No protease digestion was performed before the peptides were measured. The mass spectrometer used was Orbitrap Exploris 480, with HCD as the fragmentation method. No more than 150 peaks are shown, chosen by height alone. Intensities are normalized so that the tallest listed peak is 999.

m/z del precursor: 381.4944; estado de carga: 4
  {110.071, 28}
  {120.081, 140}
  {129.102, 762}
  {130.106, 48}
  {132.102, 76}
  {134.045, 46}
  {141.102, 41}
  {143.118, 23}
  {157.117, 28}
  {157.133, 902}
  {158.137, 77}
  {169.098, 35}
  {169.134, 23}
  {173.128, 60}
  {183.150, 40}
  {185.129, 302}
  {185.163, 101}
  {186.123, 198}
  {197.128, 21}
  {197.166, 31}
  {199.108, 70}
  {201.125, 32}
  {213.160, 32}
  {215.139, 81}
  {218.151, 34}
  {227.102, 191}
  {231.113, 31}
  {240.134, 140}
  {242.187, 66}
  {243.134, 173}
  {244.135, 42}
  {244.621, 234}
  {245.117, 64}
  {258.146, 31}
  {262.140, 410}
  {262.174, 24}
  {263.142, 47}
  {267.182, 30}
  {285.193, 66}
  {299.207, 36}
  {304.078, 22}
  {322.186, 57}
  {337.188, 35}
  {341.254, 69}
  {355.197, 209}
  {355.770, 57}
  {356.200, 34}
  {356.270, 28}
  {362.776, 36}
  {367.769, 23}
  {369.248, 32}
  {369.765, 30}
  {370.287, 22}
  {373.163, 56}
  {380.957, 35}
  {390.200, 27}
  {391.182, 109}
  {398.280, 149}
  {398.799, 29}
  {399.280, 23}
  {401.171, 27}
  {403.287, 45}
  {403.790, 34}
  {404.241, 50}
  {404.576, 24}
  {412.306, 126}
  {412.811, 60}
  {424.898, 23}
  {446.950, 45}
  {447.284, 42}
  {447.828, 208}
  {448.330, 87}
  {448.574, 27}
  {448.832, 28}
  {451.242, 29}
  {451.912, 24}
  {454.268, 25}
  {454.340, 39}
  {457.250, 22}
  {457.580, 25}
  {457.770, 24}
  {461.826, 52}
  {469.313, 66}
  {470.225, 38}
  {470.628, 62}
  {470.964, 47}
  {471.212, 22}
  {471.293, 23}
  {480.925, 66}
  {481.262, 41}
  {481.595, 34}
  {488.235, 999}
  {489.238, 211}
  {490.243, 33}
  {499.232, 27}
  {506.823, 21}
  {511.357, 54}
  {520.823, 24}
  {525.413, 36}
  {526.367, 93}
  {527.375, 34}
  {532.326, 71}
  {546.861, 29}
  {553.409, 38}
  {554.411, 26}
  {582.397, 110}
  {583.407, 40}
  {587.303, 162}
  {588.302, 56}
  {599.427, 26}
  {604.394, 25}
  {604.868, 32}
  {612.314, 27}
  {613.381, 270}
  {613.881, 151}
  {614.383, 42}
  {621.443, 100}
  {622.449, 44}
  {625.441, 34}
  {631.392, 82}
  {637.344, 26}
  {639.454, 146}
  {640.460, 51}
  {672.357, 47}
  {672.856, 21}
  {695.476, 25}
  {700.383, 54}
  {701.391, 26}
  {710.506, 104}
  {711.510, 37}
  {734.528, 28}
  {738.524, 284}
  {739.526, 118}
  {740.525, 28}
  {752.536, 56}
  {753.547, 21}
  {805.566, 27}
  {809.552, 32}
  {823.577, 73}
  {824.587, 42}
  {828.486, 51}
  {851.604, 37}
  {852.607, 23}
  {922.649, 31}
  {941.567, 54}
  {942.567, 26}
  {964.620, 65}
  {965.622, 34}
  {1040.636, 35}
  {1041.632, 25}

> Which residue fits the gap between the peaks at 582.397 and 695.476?
Observed 113.079, residue mass 113.084, matched to leucine or isoleucine (L/I).

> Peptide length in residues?
14 amino acid residues.

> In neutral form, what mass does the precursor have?
Neutral mass = 4 × (m/z − 1.00728) = 1521.948 Da.

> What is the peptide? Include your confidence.
- IAIGKVLKLVPEKD, high

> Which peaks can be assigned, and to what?
488.235: y4
157.133: a2
262.140: y2
185.129: b2
613.381: y11^2+
244.621: y4^2+
489.238: y4 13C
355.197: PEK internal
186.123: GK internal
227.102: PE internal
587.303: y5
613.881: y11^2+ 13C
240.134: EK-H2O internal
582.397: b6
391.182: y3
185.163: VL-CO internal
158.137: a2 13C
823.577: b8
199.108: PE-CO internal
341.254: KVL internal
242.187: LK internal
285.193: GKV internal
470.628: y13^3+
588.302: y5 13C
941.567: y8
700.383: y6
828.486: y7
263.142: y2 13C
470.964: y13^3+ 13C
134.045: y1
403.287: b8-H2O^2+
446.950: y12^3+
447.284: y12^3+ 13C
614.383: y11^2+ 13C2
824.587: b8 13C
454.340: VLKL internal
470.225: y4-H2O
299.207: IGK internal
1040.636: y9
337.188: PEK-H2O internal
403.790: b8-H2O^2+ 13C
356.200: PEK internal 13C
490.243: y4 13C2
604.868: y11-NH3^2+
213.160: VL internal
258.146: EK internal
805.566: b8-H2O
701.391: y6 13C
942.567: y8 13C
695.476: b7
454.268: VPEK internal
1041.632: y9 13C
520.823: y9^2+
169.134: VP-CO internal
471.212: y4-NH3
197.128: VP internal

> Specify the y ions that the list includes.
y1, y2, y3, y4, y5, y6, y7, y8, y9, y11, y12 and y13.

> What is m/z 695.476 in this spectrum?
Ion b7 is the peak at m/z 695.476: the first 7 residues (IAIGKVL), charge 1+.

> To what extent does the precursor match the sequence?
The computed m/z is 381.4946; the error is therefore -0.6 ppm.

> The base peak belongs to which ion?
mz=488.235; ion=y4; description=the last 4 residues (PEKD), charge 1+